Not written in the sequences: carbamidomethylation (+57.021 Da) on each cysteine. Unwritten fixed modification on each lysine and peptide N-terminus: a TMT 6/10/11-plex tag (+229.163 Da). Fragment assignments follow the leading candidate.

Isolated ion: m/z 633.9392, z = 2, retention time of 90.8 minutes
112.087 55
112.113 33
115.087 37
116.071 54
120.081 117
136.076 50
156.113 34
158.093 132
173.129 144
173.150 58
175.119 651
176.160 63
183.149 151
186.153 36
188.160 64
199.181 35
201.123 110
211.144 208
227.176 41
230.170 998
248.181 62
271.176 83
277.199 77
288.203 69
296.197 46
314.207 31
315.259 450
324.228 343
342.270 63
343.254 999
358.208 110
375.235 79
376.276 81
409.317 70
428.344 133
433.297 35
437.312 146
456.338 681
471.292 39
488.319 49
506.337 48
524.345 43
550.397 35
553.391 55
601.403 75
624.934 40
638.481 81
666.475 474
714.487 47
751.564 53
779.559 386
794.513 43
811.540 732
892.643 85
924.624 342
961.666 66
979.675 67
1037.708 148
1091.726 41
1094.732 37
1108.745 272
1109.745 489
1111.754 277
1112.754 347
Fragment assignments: 175.12 y1; 288.20 y2; 375.24 y3; 488.32 y4; 601.40 y5; 714.49 y6; 811.54 y7; 924.62 y8; 343.25 b1; 456.34 b2; 553.39 b3; 666.48 b4; 779.56 b5; 892.64 b6; 979.68 b7; 158.09 y1-NH3; 271.18 y2-NH3; 358.21 y3-NH3; 471.29 y4-NH3; 794.51 y7-NH3; 961.67 b7-H2O; 315.26 a1; 428.34 a2; 638.48 a4; 751.56 a5; 624.93 p-H2O^2; 173.13 internal IS-CO; 183.15 internal LP-CO; 199.18 internal IL-CO; 201.12 internal IS; 211.14 internal LP; 227.18 internal IL; 296.20 internal LIS-H2O; 314.21 internal LIS; 324.23 internal LPI; 437.31 internal LPIL; 524.35 internal PILIS; 112.09 imm(R-NH3); 230.17 intact tag
Likeliest peptide: LLPILISIR
Match confidence: 99%
Molecular formula: C58[13C]4H112N13[15N]O13
Calculated monoisotopic mass: 1265.8638 Da
Explained intensity: 76%
Backbone bonds with an ion: 8 of 8
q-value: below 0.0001
Measured neutral mass: 1265.864 Da

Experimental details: The sample material stems from Synechococcus elongatus PCC 7942 = FACHB-805. Recorded for this sample: strain: PCC 7942. The enzyme used for digestion was trypsin. Measured on Q Exactive HF.